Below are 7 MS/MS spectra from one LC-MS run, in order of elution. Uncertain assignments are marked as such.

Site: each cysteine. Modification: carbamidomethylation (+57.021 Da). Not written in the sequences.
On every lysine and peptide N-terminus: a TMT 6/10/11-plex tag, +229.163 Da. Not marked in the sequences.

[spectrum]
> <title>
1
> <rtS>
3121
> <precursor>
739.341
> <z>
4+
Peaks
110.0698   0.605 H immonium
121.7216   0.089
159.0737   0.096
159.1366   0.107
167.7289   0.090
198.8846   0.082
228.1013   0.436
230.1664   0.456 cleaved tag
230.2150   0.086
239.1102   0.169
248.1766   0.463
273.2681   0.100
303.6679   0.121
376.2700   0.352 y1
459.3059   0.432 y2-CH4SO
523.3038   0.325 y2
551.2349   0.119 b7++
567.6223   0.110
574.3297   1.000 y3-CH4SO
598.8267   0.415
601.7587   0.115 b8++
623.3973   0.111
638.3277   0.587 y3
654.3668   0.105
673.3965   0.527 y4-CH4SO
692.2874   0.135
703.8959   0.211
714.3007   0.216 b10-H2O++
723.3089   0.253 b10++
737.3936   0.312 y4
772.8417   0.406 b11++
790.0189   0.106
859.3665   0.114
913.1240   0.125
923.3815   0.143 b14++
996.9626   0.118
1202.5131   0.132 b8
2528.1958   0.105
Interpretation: HTQESCETWGVN(deam)GETGTLVDM(ox)K 0.90

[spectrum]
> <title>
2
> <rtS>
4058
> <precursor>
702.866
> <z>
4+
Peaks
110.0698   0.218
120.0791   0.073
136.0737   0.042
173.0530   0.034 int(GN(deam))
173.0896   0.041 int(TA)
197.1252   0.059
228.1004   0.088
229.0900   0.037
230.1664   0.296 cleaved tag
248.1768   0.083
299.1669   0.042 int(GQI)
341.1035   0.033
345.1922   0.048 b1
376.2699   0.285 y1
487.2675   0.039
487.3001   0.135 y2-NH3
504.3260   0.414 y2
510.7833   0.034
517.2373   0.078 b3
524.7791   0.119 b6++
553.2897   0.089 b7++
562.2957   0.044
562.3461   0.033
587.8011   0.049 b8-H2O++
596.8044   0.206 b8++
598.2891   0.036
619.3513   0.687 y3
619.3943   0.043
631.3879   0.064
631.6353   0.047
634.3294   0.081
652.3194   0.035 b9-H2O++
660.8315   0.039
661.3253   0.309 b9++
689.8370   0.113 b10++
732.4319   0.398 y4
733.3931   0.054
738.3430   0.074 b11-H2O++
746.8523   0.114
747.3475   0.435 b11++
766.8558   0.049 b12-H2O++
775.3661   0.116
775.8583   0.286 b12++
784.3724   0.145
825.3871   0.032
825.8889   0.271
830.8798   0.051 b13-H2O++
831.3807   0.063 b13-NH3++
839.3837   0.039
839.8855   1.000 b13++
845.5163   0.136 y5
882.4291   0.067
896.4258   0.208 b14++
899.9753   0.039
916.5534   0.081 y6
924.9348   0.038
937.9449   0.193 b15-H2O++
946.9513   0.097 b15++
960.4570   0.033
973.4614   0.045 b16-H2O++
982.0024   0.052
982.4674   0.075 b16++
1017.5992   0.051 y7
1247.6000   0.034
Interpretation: DGN(deam)SSKGSEGDGQITAILDQK 0.95

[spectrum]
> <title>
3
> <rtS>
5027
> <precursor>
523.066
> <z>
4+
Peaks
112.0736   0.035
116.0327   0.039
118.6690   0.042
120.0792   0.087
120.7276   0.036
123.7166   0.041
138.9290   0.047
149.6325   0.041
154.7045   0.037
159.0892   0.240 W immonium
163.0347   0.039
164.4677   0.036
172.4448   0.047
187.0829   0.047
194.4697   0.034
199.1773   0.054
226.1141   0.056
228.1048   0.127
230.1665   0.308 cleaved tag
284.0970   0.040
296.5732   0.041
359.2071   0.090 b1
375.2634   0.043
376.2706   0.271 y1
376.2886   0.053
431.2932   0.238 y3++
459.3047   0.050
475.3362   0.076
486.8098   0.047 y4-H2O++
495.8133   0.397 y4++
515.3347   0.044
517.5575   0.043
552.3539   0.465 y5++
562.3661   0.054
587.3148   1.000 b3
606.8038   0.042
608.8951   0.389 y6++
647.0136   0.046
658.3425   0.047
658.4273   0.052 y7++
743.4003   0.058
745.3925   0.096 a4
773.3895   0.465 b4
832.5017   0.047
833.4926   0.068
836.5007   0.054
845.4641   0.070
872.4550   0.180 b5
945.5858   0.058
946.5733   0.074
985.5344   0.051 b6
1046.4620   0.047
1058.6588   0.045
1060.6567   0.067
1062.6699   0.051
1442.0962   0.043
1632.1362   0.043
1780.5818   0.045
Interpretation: EIDWVLLEQKK as its M+1 isotope 0.99

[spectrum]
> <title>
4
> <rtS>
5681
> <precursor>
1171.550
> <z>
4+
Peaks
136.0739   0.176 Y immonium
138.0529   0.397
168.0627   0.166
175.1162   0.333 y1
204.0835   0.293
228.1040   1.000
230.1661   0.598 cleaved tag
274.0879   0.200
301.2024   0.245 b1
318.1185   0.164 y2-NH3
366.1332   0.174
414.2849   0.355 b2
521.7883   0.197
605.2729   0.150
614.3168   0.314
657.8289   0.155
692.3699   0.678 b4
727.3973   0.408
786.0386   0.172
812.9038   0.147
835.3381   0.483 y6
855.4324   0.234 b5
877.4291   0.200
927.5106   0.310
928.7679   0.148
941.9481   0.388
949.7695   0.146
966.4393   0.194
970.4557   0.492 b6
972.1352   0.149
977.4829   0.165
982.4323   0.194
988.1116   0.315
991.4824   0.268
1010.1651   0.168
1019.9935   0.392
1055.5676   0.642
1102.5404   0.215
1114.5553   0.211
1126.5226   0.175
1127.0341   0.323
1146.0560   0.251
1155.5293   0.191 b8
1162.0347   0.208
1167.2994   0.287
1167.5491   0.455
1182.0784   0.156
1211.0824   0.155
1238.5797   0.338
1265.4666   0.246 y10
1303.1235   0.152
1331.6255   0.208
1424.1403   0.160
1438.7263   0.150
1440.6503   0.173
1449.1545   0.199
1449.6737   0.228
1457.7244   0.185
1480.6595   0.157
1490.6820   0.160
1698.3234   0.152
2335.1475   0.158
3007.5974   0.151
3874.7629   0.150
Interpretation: ALYDYDGQEQDELSFKAGDELTKLGEEDEQGWCR as its M+1 isotope 0.85

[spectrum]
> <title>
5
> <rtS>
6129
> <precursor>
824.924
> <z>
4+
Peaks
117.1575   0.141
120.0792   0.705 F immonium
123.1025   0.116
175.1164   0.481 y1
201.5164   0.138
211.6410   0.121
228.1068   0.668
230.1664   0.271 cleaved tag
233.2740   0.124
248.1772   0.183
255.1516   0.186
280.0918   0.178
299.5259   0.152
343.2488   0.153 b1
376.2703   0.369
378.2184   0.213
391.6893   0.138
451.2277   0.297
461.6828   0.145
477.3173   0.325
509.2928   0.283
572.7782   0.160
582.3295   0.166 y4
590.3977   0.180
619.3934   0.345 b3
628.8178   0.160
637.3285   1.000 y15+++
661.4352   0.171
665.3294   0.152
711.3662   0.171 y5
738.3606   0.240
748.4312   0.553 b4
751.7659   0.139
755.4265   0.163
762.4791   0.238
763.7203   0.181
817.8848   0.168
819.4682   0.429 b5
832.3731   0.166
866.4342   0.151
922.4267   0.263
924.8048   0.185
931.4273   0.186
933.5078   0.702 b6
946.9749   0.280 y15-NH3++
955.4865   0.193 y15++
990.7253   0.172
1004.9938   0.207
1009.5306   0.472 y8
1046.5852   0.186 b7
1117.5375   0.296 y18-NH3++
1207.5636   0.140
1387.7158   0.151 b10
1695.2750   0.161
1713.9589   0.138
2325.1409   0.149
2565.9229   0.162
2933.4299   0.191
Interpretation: LLYEANLPEN(deam)FRRPQTDQAVEFFIR 0.90

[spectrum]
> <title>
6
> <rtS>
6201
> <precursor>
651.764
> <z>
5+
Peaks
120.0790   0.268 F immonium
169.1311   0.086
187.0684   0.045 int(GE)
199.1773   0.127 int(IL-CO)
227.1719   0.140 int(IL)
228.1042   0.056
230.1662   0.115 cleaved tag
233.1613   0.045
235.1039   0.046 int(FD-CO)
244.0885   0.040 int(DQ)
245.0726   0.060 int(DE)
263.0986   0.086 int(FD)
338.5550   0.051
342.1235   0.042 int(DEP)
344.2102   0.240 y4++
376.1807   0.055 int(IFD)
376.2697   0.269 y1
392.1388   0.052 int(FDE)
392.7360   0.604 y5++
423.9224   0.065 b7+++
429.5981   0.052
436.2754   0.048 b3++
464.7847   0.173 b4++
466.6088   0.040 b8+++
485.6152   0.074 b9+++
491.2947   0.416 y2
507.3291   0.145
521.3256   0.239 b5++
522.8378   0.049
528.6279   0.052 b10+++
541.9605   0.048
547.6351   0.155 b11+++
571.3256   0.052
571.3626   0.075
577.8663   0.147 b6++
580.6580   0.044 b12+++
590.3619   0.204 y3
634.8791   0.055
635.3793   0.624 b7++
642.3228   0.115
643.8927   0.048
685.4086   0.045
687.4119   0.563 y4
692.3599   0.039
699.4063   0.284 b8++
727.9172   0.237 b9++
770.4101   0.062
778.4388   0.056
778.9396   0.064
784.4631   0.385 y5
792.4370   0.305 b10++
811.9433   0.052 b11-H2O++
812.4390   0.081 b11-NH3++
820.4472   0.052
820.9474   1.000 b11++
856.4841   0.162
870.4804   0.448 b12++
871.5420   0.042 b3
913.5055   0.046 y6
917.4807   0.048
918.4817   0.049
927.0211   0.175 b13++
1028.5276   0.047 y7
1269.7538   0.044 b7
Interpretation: KFHGILDQGEGVLIIFDEPPVDK as its M+1 isotope 0.99

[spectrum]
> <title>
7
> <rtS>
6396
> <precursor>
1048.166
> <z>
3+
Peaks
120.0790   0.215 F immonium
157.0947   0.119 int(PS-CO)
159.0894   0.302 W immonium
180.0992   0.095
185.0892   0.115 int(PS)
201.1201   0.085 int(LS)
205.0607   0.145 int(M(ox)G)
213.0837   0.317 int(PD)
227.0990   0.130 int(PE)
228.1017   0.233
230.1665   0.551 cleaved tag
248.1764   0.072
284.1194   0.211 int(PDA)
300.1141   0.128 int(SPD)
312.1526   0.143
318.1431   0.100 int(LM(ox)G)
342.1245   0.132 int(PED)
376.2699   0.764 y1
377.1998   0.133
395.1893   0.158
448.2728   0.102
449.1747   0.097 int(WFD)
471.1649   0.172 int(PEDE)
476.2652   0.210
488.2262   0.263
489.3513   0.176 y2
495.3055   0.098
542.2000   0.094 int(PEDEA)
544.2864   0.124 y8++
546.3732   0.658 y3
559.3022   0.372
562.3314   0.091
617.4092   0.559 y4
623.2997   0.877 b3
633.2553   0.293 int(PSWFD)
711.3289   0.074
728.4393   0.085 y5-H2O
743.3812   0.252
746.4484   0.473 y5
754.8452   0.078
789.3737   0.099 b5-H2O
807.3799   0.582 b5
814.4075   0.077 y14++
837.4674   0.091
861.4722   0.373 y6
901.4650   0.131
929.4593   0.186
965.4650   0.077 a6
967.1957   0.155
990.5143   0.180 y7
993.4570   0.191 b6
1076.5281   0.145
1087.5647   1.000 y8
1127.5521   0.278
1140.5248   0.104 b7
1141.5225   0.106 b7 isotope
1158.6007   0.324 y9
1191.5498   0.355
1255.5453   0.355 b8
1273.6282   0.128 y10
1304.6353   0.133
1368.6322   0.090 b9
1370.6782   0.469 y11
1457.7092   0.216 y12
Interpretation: M(diox)VMPSWFDLM(ox)GLSPDAPEDEAGIK 0.50 or MVM(diox)PSWFDLM(ox)GLSPDAPEDEAGIK 0.40

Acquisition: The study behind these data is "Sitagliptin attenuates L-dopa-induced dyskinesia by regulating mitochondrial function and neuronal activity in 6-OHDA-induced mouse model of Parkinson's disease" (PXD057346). Biological source: Mus musculus. The sample: run type: fraction series; material: striatum; mixed conditions: vehicle + L-dopa and sitagliptin + L-dopa; fraction: fraction 09. The protease used was trypsin. Fragment spectra were generated by HCD and measured on Orbitrap Exploris 240.